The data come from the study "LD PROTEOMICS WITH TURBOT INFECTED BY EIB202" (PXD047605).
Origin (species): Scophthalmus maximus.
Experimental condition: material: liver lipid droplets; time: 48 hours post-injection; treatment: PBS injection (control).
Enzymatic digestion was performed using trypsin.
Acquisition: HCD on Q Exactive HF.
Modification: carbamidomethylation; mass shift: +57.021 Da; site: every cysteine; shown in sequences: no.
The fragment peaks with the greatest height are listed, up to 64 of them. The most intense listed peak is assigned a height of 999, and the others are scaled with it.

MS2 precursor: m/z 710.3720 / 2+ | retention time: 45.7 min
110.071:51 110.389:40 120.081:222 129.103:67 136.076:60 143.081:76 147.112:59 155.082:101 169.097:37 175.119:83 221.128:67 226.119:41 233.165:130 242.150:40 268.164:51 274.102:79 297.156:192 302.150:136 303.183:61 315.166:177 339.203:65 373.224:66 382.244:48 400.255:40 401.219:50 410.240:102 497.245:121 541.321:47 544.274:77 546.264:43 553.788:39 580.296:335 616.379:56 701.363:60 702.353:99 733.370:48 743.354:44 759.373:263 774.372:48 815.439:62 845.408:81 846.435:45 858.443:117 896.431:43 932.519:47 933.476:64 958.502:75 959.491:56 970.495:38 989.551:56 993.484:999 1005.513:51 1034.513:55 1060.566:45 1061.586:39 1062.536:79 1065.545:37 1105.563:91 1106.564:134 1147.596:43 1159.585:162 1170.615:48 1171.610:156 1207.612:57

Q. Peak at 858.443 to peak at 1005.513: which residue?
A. A gap of 147.070 fits phenylalanine (F), residue mass 147.068.

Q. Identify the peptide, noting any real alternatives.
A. FIPGFVGGVQDGAR (prob. 99%)

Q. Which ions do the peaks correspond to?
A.
120.081  F immonium
175.119  y1+
233.165  a2+
268.164  IPG internal
302.150  PGF internal
401.219  PGFV internal
546.264  y5+
580.296  y12++
701.363  p-H2O++
702.353  y7+
759.373  y8+
858.443  y9+
1005.513  y10+
1062.536  y11+
1159.585  y12+

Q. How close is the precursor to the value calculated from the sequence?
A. The calculated m/z equals 710.3726; accordingly, the error equals -0.8 ppm.